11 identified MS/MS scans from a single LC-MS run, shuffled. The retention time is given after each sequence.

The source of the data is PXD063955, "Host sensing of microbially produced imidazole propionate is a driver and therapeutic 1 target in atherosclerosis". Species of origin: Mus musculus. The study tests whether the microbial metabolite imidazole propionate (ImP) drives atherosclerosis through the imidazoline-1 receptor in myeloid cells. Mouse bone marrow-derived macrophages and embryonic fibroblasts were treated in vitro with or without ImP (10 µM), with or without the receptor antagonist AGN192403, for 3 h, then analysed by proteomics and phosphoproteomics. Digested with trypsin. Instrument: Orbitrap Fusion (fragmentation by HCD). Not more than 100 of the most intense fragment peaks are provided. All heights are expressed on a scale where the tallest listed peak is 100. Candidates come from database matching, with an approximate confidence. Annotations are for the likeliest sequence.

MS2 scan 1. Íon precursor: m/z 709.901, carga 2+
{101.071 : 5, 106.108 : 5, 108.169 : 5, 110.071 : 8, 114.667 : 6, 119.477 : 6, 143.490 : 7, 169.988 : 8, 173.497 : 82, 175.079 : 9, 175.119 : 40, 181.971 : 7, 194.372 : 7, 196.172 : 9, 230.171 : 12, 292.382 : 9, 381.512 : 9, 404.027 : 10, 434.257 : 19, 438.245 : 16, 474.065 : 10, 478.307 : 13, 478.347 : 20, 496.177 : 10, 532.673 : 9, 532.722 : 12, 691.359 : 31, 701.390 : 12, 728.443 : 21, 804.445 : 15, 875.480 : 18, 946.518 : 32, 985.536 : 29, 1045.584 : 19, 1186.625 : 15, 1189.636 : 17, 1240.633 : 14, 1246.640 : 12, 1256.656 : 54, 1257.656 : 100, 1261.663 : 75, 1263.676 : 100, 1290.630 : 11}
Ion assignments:
mz,ion
175.12,y1 +R
728.44,y7
985.54,y9 +QE
434.26,b1 +[+304.2071]-E
691.36,b3 +QE
804.45,b4 +I
875.48,b5 +A
946.52,b6 +A
1045.58,b7 +V
701.39,precursor-17^2
101.07,immonium Q
Best hit: [+304.2071]-EQEIAAVQAR [almost certain, 99%]
RT: 73.3 min

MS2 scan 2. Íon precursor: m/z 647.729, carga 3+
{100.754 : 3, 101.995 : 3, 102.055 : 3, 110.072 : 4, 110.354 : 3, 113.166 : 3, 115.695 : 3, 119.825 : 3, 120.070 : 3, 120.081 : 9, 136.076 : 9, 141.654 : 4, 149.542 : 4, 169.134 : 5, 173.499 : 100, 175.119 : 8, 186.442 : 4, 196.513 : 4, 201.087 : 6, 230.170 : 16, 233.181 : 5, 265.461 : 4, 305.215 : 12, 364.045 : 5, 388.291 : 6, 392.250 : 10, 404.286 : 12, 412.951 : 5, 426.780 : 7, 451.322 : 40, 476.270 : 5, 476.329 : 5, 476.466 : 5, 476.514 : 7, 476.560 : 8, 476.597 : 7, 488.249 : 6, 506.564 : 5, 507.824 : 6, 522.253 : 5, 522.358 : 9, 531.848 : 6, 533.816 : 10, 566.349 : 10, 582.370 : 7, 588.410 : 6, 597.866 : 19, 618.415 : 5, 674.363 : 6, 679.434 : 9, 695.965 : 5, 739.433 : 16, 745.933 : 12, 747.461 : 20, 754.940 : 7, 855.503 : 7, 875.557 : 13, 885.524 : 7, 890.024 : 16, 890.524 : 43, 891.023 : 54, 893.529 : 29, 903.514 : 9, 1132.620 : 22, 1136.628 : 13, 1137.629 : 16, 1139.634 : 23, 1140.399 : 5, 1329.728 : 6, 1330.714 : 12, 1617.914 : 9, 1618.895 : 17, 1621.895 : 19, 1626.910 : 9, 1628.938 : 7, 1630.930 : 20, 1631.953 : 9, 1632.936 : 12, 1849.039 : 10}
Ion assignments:
mz,ion
451.32,y1 +K[+304.2071]
566.35,y2 +D
679.43,y3 +I
875.56,y5 +PV
597.87,y7^2 +YR
404.29,b1 +[+304.2071]-V
618.42,b3 +TL
747.46,b4 +E
533.82,b6^2 +YR
745.93,b10^2
507.82,y6-17^2
102.06,immonium E
136.08,immonium Y
305.22,cleaved tag
Best hit: [+304.2071]-VTLEYRPVIDK[+304.2071] [almost certain, 99%]
RT: 158.3 min

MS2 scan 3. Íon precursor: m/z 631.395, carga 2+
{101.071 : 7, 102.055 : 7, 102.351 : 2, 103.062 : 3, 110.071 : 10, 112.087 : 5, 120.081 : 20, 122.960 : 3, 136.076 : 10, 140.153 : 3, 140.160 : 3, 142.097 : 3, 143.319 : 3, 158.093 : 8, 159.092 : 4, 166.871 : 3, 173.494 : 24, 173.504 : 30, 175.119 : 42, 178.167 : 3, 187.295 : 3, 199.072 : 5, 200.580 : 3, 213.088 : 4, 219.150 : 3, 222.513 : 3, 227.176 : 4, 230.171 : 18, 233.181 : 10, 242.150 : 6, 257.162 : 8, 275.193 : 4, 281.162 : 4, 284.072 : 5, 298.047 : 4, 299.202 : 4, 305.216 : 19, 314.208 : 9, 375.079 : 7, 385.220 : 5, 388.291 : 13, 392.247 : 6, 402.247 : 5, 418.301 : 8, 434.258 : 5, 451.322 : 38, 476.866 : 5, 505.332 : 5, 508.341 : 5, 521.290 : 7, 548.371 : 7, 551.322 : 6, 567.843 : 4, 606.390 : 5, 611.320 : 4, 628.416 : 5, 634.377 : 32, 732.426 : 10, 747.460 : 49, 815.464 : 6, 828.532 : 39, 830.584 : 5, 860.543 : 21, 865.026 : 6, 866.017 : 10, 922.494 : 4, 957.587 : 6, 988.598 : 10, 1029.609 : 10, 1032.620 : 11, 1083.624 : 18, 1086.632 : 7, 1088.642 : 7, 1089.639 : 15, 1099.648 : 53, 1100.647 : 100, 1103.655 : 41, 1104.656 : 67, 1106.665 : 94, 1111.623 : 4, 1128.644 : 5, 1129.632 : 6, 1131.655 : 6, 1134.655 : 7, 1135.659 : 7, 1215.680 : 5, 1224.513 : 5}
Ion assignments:
mz,ion
175.12,y1 +R
402.25,y3 +QV
628.42,y5 +LL
828.53,y7 +SL
434.26,b1 +[+304.2071]-E
521.29,b2 +S
634.38,b3 +L
747.46,b4 +L
860.54,b5 +L
988.60,b6 +Q
158.09,y1-17
257.16,y2-17
385.22,y3-17
314.21,internal SLL
101.07,immonium Q
102.06,immonium E
112.09,immonium R-17
305.22,cleaved tag
Best hit: [+304.2071]-ESLLLQVR [almost certain, 99%]
RT: 156.3 min

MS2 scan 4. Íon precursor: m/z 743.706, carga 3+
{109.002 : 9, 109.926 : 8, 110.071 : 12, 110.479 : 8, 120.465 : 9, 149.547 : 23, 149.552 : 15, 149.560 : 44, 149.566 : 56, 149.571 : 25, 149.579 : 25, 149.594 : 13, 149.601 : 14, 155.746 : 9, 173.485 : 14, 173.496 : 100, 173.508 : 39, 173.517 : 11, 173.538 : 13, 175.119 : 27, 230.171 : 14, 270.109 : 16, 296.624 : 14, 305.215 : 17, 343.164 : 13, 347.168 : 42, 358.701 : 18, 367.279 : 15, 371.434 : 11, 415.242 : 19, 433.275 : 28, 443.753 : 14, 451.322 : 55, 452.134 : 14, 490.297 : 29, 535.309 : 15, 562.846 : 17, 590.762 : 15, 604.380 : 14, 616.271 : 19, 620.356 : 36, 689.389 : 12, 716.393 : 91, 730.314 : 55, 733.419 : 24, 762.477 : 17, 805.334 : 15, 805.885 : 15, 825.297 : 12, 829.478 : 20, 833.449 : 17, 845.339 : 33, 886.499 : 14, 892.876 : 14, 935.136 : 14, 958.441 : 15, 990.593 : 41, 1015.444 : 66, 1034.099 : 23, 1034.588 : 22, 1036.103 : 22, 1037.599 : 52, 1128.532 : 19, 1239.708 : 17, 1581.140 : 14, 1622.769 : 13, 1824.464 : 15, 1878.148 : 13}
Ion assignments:
mz,ion
175.12,y1 +R
347.17,y3 +GD
616.27,y6 +PGD
730.31,y8 +GG
845.34,y9 +D
1015.44,y11 +GL
1128.53,y12 +L
433.28,b1 +[+304.2071]-Q
490.30,b2 +G
716.39,b4 +PE
829.48,b5 +L
886.50,b6 +G
270.11,internal PGD
343.16,internal GLDG
305.22,cleaved tag
Best hit: [+304.2071]-QGPELGSQLGLDGGPGDGDR [almost certain, 99%]
RT: 147.2 min

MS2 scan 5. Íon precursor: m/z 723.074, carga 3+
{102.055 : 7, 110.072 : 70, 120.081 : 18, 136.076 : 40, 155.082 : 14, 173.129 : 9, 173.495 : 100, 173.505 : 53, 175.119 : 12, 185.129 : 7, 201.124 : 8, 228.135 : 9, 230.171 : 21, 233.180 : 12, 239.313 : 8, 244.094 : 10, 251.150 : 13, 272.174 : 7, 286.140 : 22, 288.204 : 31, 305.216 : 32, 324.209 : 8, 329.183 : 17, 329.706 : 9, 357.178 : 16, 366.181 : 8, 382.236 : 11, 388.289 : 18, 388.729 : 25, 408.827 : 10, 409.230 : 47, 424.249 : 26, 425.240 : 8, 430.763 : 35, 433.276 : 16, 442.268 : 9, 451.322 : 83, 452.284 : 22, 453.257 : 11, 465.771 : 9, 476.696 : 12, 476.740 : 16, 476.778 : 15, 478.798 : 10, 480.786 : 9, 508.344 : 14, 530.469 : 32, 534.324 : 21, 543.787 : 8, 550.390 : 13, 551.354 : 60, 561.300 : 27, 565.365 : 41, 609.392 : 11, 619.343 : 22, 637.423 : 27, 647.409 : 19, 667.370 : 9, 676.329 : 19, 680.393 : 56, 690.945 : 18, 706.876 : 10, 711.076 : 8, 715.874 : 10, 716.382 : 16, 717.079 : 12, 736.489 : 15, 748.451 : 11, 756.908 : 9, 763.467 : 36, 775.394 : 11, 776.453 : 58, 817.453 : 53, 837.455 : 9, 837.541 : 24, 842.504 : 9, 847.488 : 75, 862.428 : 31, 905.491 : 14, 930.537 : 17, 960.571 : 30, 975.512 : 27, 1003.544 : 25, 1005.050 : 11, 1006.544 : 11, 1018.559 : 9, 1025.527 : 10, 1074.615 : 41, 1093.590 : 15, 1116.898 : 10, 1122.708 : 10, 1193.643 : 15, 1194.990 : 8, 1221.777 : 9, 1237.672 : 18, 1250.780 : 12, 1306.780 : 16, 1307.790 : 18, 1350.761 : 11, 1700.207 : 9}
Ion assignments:
mz,ion
451.32,y1 +K[+304.2071]
565.37,y2 +N
680.39,y3 +D
817.45,y4 +H
409.23,y4^2
930.54,y5 +L
465.77,y5^2
1093.59,y6 +Y
433.28,b1 +[+304.2071]-Q
534.32,b2 +T
647.41,b3 +L
776.45,b4 +E
847.49,b5 +A
960.57,b6 +L
1074.62,b7 +N
1237.67,b8 +Y
1350.76,b9 +L
748.45,a4
717.08,precursor-18^3
366.18,internal LHD
102.06,immonium E
110.07,immonium H
136.08,immonium Y
305.22,cleaved tag
Best hit: [+304.2071]-QTLEALNYLHDNK[+304.2071] [almost certain, 99%]
RT: 163.3 min

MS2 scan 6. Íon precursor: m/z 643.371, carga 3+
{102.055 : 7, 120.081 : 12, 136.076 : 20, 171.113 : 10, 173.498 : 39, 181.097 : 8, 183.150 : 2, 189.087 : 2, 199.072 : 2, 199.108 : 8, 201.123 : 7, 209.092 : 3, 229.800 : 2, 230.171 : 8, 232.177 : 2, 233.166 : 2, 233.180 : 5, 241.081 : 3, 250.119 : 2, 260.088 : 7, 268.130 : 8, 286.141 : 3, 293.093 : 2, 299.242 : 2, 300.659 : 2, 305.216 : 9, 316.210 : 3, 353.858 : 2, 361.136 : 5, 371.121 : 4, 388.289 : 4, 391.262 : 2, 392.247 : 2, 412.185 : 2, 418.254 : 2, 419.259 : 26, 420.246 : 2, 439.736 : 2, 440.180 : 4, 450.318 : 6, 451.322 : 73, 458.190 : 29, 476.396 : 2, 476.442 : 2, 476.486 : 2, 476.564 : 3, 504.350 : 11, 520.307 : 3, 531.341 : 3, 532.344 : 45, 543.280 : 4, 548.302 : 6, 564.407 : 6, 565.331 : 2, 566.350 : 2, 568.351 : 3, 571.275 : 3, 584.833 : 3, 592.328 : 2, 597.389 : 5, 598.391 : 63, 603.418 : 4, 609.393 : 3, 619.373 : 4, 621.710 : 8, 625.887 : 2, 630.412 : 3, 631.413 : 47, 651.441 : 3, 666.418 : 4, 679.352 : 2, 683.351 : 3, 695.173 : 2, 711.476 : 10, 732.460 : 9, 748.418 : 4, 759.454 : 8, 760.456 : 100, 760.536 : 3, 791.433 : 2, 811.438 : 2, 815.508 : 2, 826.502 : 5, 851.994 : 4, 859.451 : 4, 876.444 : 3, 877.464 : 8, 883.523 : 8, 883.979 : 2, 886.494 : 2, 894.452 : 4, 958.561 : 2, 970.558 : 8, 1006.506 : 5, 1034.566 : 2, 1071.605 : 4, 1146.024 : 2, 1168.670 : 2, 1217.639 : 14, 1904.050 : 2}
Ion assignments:
mz,ion
451.32,y1 +K[+304.2071]
598.39,y2 +F
711.48,y3 +L
826.50,y4 +D
883.52,y5 +G
970.56,y6 +S
1071.61,y7 +T
584.83,y8^2 +P
419.26,b1 +[+304.2071]-N
532.34,b2 +I
631.41,b3 +V
760.46,b4 +E
958.56,b6 +PT
1217.64,b9 +SGD
391.26,a1
504.35,a2
603.42,a3
732.46,a4
171.11,internal PT-28
181.10,internal PT-18
189.09,internal TS
199.11,internal PT
260.09,internal SGD
268.13,internal PTS-18
286.14,internal PTS
361.14,internal TSGD
458.19,internal PTSGD
571.28,internal PTSGDL
102.06,immonium E
120.08,immonium F
305.22,cleaved tag
Best hit: [+304.2071]-NIVEPTSGDLFK[+304.2071] [almost certain, 99%]
RT: 199.2 min

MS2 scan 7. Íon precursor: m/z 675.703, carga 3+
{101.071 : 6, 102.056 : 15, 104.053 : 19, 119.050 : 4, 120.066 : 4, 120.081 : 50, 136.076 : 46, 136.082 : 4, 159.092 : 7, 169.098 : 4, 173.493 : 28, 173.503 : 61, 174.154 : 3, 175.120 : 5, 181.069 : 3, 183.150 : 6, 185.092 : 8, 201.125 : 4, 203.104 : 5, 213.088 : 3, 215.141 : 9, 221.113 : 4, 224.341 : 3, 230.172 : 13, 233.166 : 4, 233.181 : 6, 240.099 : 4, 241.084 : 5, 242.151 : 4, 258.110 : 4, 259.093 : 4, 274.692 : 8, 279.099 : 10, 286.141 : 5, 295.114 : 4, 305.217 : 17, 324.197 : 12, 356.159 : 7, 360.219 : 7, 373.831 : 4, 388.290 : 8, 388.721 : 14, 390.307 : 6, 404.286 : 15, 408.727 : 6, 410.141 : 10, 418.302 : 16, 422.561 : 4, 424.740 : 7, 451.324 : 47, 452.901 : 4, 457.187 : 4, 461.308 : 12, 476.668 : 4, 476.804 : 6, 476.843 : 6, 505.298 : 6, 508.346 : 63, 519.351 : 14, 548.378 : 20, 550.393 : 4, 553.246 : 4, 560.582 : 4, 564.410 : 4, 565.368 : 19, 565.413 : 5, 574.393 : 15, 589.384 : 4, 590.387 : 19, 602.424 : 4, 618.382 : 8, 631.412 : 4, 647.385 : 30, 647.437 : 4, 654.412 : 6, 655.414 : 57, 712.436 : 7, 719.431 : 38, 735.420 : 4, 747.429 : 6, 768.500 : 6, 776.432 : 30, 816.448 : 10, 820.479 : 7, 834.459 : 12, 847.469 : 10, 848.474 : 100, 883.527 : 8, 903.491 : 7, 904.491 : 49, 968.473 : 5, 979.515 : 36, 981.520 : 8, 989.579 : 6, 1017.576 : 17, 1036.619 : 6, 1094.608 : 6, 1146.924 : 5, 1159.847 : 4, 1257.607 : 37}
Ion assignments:
mz,ion
451.32,y1 +K[+304.2071]
508.35,y2 +G
655.41,y3 +F
768.50,y4 +I
883.53,y5 +D
418.30,b1 +[+304.2071]-I
519.35,b2 +T
590.39,b3 +A
719.43,b4 +E
848.47,b5 +E
979.52,b6 +M
1257.61,b8 +YD
390.31,a1
820.48,a5
241.08,internal EE-18
259.09,internal EE
279.10,internal YD
295.11,internal MY
410.14,internal MYD
102.06,immonium E
104.05,immonium M
120.08,immonium F
136.08,immonium Y
305.22,cleaved tag
Best hit: [+304.2071]-ITAEEMYDIFGK[+304.2071] [almost certain, 99%]
RT: 299.7 min

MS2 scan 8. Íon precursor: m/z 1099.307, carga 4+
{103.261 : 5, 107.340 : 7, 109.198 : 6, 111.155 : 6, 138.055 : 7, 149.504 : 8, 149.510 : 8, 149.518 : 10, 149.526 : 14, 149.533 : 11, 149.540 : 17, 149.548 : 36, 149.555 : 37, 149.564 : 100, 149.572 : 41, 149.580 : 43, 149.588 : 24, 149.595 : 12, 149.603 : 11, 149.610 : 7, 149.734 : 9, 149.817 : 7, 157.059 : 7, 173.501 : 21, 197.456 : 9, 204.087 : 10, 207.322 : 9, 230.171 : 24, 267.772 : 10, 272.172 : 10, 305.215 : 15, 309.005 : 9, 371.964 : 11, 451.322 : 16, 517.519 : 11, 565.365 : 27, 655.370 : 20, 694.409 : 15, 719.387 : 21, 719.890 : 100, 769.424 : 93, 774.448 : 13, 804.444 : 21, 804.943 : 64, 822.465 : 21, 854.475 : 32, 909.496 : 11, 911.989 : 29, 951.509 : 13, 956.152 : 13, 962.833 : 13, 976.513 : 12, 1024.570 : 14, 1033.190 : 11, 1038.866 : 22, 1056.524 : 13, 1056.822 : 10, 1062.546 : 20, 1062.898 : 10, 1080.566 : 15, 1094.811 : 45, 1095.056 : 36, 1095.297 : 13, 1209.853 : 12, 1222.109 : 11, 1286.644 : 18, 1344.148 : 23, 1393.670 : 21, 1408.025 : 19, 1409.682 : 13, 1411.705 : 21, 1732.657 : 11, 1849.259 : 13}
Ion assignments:
mz,ion
451.32,y1 +K[+304.2071]
565.37,y2 +N
694.41,y3 +E
822.47,y5 +GA
951.51,y6 +E
1080.57,y7 +E
1409.68,y10 +EAE
1222.11,y17^2
1286.64,y18^2 +E
1344.15,y19^2 +D
1393.67,y20^2 +V
655.37,b6^2
719.89,b7^2 +E
769.42,b8^2 +V
804.94,b9^2 +A
854.48,b10^2 +V
911.99,b11^2 +D
976.51,b12^2 +E
962.83,b18^3
1038.87,b20^3 +VE
1062.55,b21^3 +A
1094.81,precursor-18^4
1095.06,precursor-17^4
305.22,cleaved tag
Best hit: [+304.2071]-K[+304.2071]EEGEQEVAVDEGSDENK[+304.2071]VEAEEEGAENK[+304.2071] [almost certain, 99%]
RT: 118.2 min

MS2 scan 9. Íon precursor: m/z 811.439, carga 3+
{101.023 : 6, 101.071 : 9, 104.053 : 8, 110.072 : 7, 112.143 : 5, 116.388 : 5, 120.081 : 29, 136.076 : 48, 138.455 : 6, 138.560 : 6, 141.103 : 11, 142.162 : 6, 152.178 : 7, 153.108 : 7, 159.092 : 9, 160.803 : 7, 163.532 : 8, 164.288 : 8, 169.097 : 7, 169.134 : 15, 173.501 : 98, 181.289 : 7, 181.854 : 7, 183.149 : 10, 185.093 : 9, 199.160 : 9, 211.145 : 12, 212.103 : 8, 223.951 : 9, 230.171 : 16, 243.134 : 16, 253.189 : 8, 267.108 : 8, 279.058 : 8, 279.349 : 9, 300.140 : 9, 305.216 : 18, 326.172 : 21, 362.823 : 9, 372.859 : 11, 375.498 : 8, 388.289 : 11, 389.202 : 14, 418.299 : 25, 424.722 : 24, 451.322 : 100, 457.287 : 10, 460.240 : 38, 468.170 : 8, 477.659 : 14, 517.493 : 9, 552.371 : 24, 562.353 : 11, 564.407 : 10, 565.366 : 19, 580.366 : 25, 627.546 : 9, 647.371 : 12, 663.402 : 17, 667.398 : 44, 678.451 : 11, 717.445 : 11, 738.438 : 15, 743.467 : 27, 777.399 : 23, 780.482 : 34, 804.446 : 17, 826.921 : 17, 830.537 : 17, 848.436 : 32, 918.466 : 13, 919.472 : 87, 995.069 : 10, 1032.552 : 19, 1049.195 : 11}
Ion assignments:
mz,ion
451.32,y1 +K[+304.2071]
580.37,y2 +E
667.40,y3 +S
780.48,y4 +L
777.40,b4
848.44,b5 +A
919.47,b6 +A
1032.55,b7 +I
562.35,y2-18
136.08,immonium Y
305.22,cleaved tag
Best hit: [+304.2071]-EDIDAAIETYNLLSEK[+304.2071] [almost certain, 99%]
RT: 310.4 min

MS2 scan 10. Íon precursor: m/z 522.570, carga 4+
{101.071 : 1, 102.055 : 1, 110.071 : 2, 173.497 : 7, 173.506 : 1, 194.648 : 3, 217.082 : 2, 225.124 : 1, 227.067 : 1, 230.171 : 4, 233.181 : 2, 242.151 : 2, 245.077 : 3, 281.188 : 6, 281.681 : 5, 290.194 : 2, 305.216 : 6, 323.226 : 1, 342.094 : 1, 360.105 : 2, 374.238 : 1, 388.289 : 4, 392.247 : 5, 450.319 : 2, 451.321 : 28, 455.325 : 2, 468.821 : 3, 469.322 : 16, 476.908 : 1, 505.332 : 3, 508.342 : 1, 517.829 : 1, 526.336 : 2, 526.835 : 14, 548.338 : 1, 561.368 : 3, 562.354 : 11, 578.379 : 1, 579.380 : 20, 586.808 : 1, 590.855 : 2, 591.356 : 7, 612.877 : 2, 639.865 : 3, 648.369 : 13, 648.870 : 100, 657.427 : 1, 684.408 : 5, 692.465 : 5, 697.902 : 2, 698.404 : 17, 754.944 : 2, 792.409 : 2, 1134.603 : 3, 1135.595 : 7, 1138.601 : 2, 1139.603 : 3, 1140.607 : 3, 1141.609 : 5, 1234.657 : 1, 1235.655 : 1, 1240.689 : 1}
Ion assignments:
mz,ion
451.32,y1 +K[+304.2071]
579.38,y2 +Q
290.19,y2^2
692.47,y3 +L
392.25,b1 +[+304.2071]-S
505.33,b2 +L
469.32,b3^2 +K[+304.2071]
526.84,b4^2 +D
591.36,b5^2 +E
648.87,b6^2 +D
698.40,b7^2 +V
754.94,b8^2 +L
561.37,y2-18
562.35,y2-17
281.68,y2-17^2
517.83,b4-18^2
639.87,b6-18^2
217.08,internal DE-28
227.07,internal DE-18
242.15,internal LQ
245.08,internal DE
342.09,internal DED-18
360.11,internal DED
548.34,internal K[+304.2071]D
792.41,internal K[+304.2071]DED
101.07,immonium Q
102.06,immonium E
305.22,cleaved tag
Best hit: [+304.2071]-SLK[+304.2071]DEDVLQK[+304.2071] [almost certain, 99%]
RT: 132.1 min

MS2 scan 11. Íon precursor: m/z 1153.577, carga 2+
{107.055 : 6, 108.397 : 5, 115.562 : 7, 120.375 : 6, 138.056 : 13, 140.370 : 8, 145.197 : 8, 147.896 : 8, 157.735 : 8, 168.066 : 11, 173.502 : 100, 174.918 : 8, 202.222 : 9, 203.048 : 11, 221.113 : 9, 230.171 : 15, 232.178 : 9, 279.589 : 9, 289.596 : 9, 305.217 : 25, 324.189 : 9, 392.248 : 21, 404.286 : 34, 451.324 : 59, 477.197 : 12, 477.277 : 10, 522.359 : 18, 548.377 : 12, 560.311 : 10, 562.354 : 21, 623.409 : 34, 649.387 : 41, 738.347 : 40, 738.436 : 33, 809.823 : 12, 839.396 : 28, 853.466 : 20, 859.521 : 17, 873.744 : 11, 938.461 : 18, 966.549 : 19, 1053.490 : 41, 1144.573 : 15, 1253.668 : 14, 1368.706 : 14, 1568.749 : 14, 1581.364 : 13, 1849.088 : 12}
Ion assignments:
mz,ion
451.32,y1 +K[+304.2071]
522.36,y2 +A
623.41,y3 +T
738.44,y4 +D
853.47,y5 +D
966.55,y6 +L
1253.67,y8 +TW
1368.71,y9 +D
392.25,b1 +[+304.2071]-S
738.35,b4 +AC[+57.0215]D
839.40,b5 +T
938.46,b6 +V
1053.49,b7 +D
1568.75,b11
1144.57,precursor-18^2
305.22,cleaved tag
Best hit: [+304.2071]-SAC[+57.0215]DTVDTWLDDTAK[+304.2071] [almost certain, 99%]
RT: 217.8 min